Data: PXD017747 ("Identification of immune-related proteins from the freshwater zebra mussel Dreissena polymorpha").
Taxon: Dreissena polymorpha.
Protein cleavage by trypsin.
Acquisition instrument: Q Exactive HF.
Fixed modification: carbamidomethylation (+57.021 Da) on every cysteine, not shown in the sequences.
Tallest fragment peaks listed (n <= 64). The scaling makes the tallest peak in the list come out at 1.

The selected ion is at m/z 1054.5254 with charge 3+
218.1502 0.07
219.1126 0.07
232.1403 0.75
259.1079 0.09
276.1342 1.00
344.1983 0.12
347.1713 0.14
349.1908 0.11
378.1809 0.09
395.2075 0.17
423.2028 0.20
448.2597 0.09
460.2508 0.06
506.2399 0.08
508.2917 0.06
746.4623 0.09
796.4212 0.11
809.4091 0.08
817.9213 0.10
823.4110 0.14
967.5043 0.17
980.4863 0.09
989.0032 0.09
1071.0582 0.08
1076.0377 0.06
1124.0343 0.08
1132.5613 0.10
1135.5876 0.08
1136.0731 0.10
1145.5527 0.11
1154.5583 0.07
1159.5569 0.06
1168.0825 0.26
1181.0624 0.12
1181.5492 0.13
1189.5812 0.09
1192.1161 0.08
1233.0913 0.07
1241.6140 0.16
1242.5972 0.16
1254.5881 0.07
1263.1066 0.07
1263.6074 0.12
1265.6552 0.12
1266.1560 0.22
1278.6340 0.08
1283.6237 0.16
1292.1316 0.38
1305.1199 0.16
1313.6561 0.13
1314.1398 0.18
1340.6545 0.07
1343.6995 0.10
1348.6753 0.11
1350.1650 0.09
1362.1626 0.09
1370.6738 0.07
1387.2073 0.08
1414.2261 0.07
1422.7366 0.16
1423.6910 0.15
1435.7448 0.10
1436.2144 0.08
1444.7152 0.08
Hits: unassigned
Precursor neutral mass: 3160.554 Da